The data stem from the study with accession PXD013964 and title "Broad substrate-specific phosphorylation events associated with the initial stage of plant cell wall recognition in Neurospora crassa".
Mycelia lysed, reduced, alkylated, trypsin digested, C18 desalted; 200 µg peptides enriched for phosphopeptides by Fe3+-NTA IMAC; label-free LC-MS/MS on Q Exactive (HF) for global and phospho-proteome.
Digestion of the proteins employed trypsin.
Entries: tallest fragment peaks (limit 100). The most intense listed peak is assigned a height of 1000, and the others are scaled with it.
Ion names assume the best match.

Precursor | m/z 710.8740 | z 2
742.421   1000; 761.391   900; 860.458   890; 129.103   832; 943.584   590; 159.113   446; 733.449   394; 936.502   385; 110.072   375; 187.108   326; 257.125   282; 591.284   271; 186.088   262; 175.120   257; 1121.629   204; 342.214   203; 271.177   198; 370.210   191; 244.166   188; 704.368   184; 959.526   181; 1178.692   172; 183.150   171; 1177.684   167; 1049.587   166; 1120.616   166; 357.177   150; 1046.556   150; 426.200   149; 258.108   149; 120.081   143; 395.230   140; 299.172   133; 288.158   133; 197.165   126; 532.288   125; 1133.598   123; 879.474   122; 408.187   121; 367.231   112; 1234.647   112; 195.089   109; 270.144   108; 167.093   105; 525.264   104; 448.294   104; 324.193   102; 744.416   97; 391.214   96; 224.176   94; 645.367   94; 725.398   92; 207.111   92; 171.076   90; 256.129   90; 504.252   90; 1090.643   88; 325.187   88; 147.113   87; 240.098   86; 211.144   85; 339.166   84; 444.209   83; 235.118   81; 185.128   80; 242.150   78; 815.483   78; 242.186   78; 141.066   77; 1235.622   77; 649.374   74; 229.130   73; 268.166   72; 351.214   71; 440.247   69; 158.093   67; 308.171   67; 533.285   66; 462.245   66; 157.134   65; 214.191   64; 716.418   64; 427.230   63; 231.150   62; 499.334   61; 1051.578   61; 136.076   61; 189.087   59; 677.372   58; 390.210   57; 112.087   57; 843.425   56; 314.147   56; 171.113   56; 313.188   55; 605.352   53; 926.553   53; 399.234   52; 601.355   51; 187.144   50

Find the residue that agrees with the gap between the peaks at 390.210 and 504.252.
The gap is 114.042, which matches asparagine (N), residue mass 114.043.

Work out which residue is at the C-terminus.
R = arginine.

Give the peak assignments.
y8 = 761.39, y9 = 860.46, a2 = 159.11, b2 = 187.11, y6 = 591.28, y1 = 175.12, y7 = 704.37, y10 = 959.53, b4-18 = 357.18, y11 = 1046.56, b3 = 288.16, y12 = 1133.60, y13 = 1234.65, b3-18 = 270.14, y5 = 504.25, b5-18 = 444.21, y2-17 = 229.13, y1-17 = 158.09, y4 = 390.21, Imm-R-17 = 112.09, y9-17 = 843.43

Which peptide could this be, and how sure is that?
SVTSSVVGLSNGSAR, very high

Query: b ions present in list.
b2 and b3.

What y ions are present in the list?
y1, y4, y5, y6, y7, y8, y9, y10, y11, y12 and y13.

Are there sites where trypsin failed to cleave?
No.